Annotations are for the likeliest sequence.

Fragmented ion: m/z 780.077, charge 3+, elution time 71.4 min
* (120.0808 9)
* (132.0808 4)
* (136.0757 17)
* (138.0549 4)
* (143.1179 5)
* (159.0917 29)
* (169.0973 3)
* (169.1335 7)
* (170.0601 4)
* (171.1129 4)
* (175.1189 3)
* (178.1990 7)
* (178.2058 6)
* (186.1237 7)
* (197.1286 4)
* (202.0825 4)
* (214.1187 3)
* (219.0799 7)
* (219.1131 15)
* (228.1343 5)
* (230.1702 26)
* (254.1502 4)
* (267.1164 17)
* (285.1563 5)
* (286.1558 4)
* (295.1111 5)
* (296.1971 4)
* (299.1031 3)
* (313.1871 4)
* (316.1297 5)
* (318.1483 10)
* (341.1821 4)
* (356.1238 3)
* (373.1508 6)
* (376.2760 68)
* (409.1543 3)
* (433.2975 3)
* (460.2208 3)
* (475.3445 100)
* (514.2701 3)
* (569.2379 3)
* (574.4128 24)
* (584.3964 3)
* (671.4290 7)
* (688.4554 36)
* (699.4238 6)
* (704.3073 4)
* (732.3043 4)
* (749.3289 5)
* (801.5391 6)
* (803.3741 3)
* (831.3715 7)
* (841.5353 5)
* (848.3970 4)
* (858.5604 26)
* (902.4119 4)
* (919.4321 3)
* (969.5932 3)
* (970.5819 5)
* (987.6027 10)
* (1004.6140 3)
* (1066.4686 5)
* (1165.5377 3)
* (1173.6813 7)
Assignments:
ion	m/z
y1	376.2760
y2	475.3445
y3	574.4128
y4	688.4554
y5	801.5391
y6	858.5604
y7	987.6027
y8	1173.6813
b2	295.1111
b3	409.1543
b7	749.3289
b8	848.3970
b9	919.4321
b10	1066.4686
b11	1165.5377
y4-NH3	671.4290
y6-NH3	841.5353
y7-H2O	969.5932
y7-NH3	970.5819
b7-NH3	732.3043
b8-NH3	831.3715
b9-NH3	902.4119
a2	267.1164
internal VA-CO	143.1179
internal PV-CO	169.1335
internal VA	171.1129
internal NV-CO	186.1237
internal PV	197.1286
internal NS	202.0825
internal NV	214.1187
internal AM(+15.99)	219.0799
internal LN	228.1343
internal GPV	254.1502
internal GLN	285.1563
internal VW	286.1558
internal PVV	296.1971
internal NVV	313.1871
internal WE	316.1297
internal VAM(+15.99)	318.1483
internal SGPV	341.1821
internal WEG	373.1508
internal PVVAM(+15.99)	514.2701
Y immonium	136.0757
W immonium	159.0917
tag ion	230.1702
Best candidate: YMNSGPVVAM(+15.99)VWEGLNVVK(+229.16) (99%)
Elemental formula: C103[13C]4H169N24[15N]O29S2
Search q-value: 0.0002
Precursor neutral mass: 2337.209 Da

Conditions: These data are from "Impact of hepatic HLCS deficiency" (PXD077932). The analysed material came from Mus musculus. Experimental condition: run type: fraction series; material: liver; genotype: Hlcs floxed; time: 24 h fasted; tmt mix: eGFP-injected control and iCre-injected Hlcs liver knockout; fraction: 8. Digestion of the proteins employed trypsin. The spectra come from Orbitrap Fusion Lumos, and fragmentation was by HCD.